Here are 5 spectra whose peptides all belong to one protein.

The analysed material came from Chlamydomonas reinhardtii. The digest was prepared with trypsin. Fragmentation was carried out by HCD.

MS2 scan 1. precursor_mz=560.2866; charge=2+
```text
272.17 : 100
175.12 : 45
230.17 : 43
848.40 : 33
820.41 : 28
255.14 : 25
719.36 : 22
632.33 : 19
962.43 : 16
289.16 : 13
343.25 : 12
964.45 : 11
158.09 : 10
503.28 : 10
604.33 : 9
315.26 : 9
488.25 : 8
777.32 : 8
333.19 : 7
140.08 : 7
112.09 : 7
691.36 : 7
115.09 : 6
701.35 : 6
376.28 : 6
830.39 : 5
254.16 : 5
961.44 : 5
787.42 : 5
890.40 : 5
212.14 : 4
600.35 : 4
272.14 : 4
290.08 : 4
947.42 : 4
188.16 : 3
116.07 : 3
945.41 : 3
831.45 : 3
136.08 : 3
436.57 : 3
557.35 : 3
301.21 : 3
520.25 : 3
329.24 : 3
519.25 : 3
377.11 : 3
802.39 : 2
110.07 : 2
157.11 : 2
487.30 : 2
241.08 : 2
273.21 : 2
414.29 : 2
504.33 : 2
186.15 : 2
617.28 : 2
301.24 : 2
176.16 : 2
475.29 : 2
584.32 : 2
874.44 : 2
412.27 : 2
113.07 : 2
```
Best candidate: (tmt)-LC(cam)ESEPR (0.99)
What each peak is:
- 175.12: y1
- 272.17: y2
- 488.25: y4
- 617.28: y5
- 777.32: y6
- 343.25: b1
- 503.28: b2
- 632.33: b3
- 719.36: b4
- 848.40: b5
- 157.11: y1-H2O
- 158.09: y1-NH3
- 254.16: y2-H2O
- 255.14: y2-NH3
- 701.35: b4-H2O
- 830.39: b5-H2O
- 315.26: a1
- 475.29: a2
- 604.33: a3
- 691.36: a4
- 820.41: a5
- 290.08: C(cam)E internal
- 377.11: C(cam)ES internal
- 112.09: Imm-R-NH3
- 230.17: tag ion

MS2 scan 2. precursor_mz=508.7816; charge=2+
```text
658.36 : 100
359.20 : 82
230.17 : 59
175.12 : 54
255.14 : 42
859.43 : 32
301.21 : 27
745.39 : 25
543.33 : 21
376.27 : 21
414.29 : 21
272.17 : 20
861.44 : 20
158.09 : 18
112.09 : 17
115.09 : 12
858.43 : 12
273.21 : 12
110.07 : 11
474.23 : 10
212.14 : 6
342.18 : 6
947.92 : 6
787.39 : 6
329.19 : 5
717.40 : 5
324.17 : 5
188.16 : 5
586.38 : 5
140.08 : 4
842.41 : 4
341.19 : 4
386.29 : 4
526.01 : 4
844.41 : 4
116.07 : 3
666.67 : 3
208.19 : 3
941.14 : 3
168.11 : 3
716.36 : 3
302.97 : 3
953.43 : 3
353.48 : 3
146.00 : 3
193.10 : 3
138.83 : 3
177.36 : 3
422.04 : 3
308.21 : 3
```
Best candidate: (tmt)-AIEDSPR (0.99)
What each peak is:
- 175.12: y1
- 272.17: y2
- 359.20: y3
- 474.23: y4
- 716.36: y6
- 301.21: b1
- 414.29: b2
- 543.33: b3
- 658.36: b4
- 745.39: b5
- 158.09: y1-NH3
- 255.14: y2-NH3
- 341.19: y3-H2O
- 342.18: y3-NH3
- 273.21: a1
- 386.29: a2
- 717.40: a5
- 112.09: Imm-R-NH3
- 230.17: tag ion

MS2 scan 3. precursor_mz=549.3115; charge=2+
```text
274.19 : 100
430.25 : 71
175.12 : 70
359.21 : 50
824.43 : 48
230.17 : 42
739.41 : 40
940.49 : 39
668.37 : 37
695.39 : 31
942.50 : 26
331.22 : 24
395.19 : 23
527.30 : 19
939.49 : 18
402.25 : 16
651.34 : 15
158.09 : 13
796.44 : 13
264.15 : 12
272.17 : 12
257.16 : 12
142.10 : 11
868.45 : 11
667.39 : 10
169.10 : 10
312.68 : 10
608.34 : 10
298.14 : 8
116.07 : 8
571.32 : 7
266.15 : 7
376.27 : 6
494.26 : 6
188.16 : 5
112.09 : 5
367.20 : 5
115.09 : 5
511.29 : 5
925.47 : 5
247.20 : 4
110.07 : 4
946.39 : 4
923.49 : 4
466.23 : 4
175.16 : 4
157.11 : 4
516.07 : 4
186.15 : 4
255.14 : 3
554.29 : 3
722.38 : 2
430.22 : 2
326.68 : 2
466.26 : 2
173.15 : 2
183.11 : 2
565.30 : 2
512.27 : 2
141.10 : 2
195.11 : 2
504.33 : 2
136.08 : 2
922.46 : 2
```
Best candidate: (tmt)-EAPPAEVR (0.99)
What each peak is:
- 175.12: y1
- 274.19: y2
- 571.32: y5
- 668.37: y6
- 739.41: y7
- 359.21: b1
- 430.25: b2
- 527.30: b3
- 695.39: b5
- 824.43: b6
- 923.49: b7
- 157.11: y1-H2O
- 158.09: y1-NH3
- 257.16: y2-NH3
- 554.29: y5-NH3
- 651.34: y6-NH3
- 722.38: y7-NH3
- 331.22: a1
- 402.25: a2
- 667.39: a5
- 796.44: a6
- 141.10: AP-CO internal
- 169.10: AP internal
- 195.11: PP internal
- 266.15: APP internal
- 298.14: PAE internal
- 395.19: PPAE internal
- 494.26: PPAEV internal
- 112.09: Imm-R-NH3
- 230.17: tag ion

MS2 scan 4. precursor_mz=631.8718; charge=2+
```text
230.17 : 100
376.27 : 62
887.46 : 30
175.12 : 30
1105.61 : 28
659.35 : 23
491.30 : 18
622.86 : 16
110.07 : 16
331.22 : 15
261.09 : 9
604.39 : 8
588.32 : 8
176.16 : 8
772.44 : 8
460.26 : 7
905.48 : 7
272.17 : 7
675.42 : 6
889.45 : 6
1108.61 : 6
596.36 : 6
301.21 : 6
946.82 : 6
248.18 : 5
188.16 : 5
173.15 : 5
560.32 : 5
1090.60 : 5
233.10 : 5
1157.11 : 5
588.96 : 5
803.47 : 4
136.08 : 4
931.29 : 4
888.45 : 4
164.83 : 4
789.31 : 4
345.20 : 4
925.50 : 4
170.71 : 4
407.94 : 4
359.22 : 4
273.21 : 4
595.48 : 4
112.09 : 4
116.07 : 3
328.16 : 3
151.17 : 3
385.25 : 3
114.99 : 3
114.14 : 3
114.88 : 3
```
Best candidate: (tmt)-TEQAIDK(tmt) (0.99)
What each peak is:
- 376.27: y1
- 491.30: y2
- 604.39: y3
- 675.42: y4
- 803.47: y5
- 331.22: b1
- 460.26: b2
- 588.32: b3
- 659.35: b4
- 772.44: b5
- 887.46: b6
- 560.32: a3
- 622.86: p-H2O^2
- 230.17: tag ion

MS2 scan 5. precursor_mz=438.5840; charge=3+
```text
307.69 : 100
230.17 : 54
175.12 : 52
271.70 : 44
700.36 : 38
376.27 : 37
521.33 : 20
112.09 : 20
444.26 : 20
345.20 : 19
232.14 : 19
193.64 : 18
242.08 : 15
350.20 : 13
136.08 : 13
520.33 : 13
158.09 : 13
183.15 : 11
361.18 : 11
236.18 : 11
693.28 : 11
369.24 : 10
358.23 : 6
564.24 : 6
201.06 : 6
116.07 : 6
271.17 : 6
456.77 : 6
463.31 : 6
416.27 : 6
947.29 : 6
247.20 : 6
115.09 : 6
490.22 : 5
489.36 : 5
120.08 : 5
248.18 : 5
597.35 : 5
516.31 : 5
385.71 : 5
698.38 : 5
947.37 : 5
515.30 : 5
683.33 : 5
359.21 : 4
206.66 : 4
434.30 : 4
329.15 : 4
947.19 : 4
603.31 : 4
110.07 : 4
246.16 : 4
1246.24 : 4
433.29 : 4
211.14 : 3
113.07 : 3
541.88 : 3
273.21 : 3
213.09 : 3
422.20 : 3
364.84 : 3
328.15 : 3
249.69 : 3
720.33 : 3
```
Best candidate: (tmt)-RLDPLEEGR (0.99)
What each peak is:
- 175.12: y1
- 232.14: y2
- 361.18: y3
- 490.22: y4
- 603.31: y5
- 700.36: y6
- 193.64: b1^2
- 307.69: b3^2
- 158.09: y1-NH3
- 683.33: y6-NH3
- 597.35: b3-NH3
- 112.09: Imm-R-NH3
- 230.17: tag ion

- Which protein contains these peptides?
  Uncharacterized protein (CHLRE_12g555950v5, A0A2K3D5V4).